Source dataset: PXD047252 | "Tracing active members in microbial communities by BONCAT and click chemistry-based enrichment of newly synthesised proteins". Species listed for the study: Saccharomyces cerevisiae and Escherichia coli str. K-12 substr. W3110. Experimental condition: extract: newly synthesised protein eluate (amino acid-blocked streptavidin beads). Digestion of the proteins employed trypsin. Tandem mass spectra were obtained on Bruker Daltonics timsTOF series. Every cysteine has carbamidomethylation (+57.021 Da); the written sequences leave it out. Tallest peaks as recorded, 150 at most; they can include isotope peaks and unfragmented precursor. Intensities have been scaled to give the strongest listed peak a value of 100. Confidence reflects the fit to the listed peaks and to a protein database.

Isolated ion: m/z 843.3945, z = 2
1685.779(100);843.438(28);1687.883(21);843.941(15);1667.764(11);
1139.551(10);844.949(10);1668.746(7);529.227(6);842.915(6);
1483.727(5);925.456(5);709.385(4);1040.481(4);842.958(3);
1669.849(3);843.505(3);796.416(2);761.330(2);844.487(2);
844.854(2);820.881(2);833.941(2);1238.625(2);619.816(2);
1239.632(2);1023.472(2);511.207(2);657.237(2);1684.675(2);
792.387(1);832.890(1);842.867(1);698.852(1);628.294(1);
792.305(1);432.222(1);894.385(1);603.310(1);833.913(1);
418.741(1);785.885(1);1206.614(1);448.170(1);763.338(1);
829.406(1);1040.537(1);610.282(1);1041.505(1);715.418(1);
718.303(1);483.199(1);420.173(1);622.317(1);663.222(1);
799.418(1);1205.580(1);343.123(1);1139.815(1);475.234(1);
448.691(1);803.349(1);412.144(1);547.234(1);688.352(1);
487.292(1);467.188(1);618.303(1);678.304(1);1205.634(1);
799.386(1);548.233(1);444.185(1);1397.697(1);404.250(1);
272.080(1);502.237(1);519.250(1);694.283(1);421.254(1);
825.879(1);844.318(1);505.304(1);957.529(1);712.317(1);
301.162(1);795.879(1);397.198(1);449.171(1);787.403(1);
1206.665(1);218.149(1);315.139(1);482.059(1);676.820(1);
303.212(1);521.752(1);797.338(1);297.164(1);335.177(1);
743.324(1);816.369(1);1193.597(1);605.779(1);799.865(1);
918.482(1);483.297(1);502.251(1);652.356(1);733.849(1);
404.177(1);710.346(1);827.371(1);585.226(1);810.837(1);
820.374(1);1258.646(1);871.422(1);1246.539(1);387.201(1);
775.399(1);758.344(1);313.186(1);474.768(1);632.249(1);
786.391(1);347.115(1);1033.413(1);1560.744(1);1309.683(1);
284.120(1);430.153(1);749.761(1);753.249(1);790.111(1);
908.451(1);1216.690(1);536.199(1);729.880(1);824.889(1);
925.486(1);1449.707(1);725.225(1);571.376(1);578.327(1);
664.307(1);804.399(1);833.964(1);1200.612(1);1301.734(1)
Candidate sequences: {"DSSGTVVDESGFTKEK": "confident"}
Molecular formula: C70H112N18O30 | Precursor mass error: -2.8 ppm | Explained intensity: 43% | Backbone bonds with an ion: 13 of 15 | From protein: NADP-specific glutamate dehydrogenase (gdhA, P00370) | Peptide ends: one end was not made by the enzyme
Labelled peaks:
b4+: 347.115
y3+: 404.250
a5+: 420.173
b5-H2O+: 430.153
b5+: 448.170
y4-H2O+: 487.292
y4+: 505.304
b6-H2O+: 529.227
b6+: 547.234
y11++: 619.816
b7-H2O+: 628.294
y5+: 652.356
y13++: 698.852
y6+: 709.385
y14-NH3++: 733.849
b8-H2O+: 743.324
b8+: 761.330
y15++: 785.885
y15++ 13C: 786.391
y7+: 796.416
y8-NH3+: 908.451
y8+: 925.456
y9-NH3+: 1023.472
y9+: 1040.481
y10+: 1139.551
y11+: 1238.625
y11+ 13C: 1239.632
y14+: 1483.727
prec+: 1685.779